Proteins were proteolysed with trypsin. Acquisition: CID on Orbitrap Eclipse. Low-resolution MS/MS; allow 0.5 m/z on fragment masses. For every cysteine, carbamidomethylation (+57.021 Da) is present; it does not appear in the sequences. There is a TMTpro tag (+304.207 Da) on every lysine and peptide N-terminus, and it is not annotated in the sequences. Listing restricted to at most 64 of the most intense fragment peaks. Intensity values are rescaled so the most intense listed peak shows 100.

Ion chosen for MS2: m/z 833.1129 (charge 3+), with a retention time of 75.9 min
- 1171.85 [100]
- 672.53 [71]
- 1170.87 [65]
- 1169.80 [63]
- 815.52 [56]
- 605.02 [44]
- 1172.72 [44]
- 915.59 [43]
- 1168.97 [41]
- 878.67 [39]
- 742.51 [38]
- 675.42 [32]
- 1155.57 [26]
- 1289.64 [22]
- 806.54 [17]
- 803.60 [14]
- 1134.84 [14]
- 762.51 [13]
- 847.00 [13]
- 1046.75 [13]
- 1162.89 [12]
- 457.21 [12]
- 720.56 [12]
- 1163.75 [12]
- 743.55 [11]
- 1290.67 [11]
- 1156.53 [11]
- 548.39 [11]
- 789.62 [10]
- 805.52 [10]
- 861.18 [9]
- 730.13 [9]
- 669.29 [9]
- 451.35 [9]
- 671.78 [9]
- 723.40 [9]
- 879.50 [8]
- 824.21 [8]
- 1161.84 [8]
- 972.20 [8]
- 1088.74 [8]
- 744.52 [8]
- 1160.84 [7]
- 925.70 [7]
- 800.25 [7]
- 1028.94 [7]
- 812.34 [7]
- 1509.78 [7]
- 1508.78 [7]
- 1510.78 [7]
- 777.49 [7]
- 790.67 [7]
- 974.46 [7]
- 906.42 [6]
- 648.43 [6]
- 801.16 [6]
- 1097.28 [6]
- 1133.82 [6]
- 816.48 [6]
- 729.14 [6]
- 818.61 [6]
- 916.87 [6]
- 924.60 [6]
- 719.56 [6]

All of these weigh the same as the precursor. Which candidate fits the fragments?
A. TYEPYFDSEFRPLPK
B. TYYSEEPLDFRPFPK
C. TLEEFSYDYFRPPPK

C: TLEEFSYDYFRPPPK.

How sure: almost certain, 99%
Explained peaks:
| m/z | ion |
|---|---|
| 605.02 | y7^2 |
| 878.67 | b11^2 |
| 742.51 | y4 |
| 1289.64 | b8 |
| 1046.75 | y14^2 |
| 743.55 | y4 isotope |
| 1290.67 | b8 isotope |
| 548.39 | y2 |
| 861.18 | y11^2 |
| 451.35 | y1 |
| 925.70 | y12^2 |
| 777.49 | b4 |
| 906.42 | b5-18 |
| 648.43 | b3 |
| 924.60 | b5 |